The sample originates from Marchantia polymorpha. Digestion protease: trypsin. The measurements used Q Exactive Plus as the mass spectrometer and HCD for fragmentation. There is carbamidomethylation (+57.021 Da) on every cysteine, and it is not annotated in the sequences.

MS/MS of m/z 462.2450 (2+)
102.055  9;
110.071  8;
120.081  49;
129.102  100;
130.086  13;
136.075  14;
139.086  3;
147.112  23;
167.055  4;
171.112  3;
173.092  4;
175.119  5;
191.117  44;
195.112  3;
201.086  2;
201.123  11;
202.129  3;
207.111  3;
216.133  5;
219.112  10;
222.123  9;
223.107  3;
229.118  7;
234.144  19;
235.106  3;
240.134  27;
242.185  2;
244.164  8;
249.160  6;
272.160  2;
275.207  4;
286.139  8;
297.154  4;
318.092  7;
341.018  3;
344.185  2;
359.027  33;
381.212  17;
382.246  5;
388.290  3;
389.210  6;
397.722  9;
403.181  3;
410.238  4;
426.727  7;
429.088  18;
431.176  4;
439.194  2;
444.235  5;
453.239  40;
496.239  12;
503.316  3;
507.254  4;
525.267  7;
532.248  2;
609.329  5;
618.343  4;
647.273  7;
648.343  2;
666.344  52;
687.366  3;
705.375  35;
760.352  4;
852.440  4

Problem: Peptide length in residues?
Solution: Residues: 8.

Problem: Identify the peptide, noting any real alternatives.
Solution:
- AFSDDLKK - confident, 99%

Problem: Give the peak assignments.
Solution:
* 147.112 = y1
* 275.207 = y2
* 388.290 = y3
* 503.316 = y4
* 618.343 = y5
* 705.375 = y6
* 852.440 = y7
* 426.727 = y7^2
* 219.112 = b2
* 129.102 = y1-H2O
* 130.086 = y1-NH3
* 687.366 = y6-H2O
* 344.185 = y6-H2O^2
* 760.352 = b7-NH3
* 191.117 = a2
* 453.239 = prec-H2O^2
* 318.092 = int SDD
* 431.176 = int SDDL
* 120.081 = imm(F)